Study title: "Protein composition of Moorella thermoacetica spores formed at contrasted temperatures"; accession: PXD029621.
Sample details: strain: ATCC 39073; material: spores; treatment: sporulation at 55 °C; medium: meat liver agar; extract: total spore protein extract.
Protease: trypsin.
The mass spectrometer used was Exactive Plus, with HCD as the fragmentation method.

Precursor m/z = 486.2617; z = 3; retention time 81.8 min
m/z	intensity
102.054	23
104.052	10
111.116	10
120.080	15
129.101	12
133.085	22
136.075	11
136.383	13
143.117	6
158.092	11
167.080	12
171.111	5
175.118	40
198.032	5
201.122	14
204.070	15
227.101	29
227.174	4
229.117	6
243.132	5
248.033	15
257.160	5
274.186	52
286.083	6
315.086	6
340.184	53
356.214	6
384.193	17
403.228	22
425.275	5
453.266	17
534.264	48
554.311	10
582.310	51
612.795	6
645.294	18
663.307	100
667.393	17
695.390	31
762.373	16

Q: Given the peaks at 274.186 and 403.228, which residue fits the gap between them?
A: For a gap of 129.042, the match is glutamate (E), with residue mass 129.043.

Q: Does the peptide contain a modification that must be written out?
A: No.

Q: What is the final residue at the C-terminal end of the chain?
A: Arginine (R)

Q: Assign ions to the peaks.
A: 663.307: y5, 340.184: b3, 274.186: y2, 582.310: b5, 534.264: y4, 175.118: y1, 695.390: b6, 227.101: b2, 102.054: immonium E, 403.228: y3, 645.294: y5-H2O, 667.393: a6, 453.266: b4, 762.373: y6, 201.122: int. VE-CO, 158.092: y1-NH3, 554.311: a5, 104.052: immonium M, 229.117: int. VE, 356.214: int. ELL, 243.132: int. EL, 425.275: a4, 257.160: y2-NH3, 227.174: int. LL

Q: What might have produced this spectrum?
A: PELLELVEMEVR (99%)

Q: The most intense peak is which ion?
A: m/z 663.307, ion y5, the last 5 residues (EMEVR), charge 1+.

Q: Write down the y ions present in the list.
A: y1, y2, y3, y4, y5 and y6.